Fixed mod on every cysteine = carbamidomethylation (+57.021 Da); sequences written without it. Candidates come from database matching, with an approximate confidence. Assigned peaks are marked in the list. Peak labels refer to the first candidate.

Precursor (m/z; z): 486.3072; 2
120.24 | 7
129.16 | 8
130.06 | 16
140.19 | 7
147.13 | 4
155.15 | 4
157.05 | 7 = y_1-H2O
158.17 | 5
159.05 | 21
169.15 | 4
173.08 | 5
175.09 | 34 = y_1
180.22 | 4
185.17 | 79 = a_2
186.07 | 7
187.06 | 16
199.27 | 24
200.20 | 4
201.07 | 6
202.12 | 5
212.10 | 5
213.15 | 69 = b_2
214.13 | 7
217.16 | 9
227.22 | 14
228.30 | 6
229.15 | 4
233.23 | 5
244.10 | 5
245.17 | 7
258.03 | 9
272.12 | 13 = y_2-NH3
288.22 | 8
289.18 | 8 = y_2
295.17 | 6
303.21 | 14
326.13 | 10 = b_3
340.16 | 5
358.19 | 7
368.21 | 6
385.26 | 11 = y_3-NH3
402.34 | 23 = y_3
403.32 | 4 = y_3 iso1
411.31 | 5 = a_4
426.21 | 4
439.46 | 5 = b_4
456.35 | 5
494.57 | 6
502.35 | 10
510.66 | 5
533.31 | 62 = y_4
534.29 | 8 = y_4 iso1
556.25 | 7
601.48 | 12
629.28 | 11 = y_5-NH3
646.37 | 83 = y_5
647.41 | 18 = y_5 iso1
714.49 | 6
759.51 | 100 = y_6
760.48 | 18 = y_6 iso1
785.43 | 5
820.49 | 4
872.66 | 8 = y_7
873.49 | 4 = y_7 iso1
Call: VLILMLNR
How sure: 99%
Theoretical neutral mass: 970.5998 Da; Share of listed intensity explained: 64%; Bond coverage: 7 of 7; Neutral mass: 970.600 Da; Stretches of unproven order: none

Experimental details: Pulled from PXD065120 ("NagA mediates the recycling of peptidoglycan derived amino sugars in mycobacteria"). Species: Mycolicibacterium smegmatis. The sample: material: whole cells; medium: Middlebrook 7H9; time: mid-exponential phase (OD600 0.8); genotype: nagA deletion mutant. The digestion used trypsin. Mass spectrometer: Orbitrap Fusion. Fragments were measured at unit resolution, so match them within 0.5 m/z.